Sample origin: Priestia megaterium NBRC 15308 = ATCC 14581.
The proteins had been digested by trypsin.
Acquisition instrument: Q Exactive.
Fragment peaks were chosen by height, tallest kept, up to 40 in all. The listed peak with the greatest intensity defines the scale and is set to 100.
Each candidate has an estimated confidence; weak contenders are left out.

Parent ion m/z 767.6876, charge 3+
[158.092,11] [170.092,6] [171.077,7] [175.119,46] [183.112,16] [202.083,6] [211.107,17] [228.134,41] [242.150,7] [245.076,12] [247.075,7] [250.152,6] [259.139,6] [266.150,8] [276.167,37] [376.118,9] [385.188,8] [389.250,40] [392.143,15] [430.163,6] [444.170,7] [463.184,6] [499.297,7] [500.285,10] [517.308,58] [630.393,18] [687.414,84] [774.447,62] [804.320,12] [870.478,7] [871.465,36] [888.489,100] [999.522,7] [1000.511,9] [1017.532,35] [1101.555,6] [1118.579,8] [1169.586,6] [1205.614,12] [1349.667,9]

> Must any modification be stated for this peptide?
No, none.

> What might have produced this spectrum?
  LNMDEFAMGSSTENSGLQLTR	99%

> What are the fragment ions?
y8	888.489
y6	687.414
y7	774.447
y4	517.308
y1	175.119
b2	228.134
y3	389.250
y2	276.167
y8-NH3	871.465
y9	1017.532
y5	630.393
b2-NH3	211.107
internal DEF	392.143
internal DE	245.076
y11	1205.614
b7-NH3	804.320
y1-NH3	158.092
y4-NH3	500.285
y9-NH3	1000.511
y13	1349.667
internal MDE	376.118
y10	1118.579
y9-H2O	999.522
internal MD	247.075
y8-H2O	870.478
internal LQ	242.150
y4-H2O	499.297
internal NS	202.083
y10-NH3	1101.555
internal DEFA	463.184
y2-NH3	259.139
y4-H2O^2	250.152

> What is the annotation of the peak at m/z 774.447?
m/z 774.447 represents y7, namely the last 7 residues (SGLQLTR), charge 1+.

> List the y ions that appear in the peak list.
y1, y2, y3, y4, y5, y6, y7, y8, y9, y10, y11 and y13.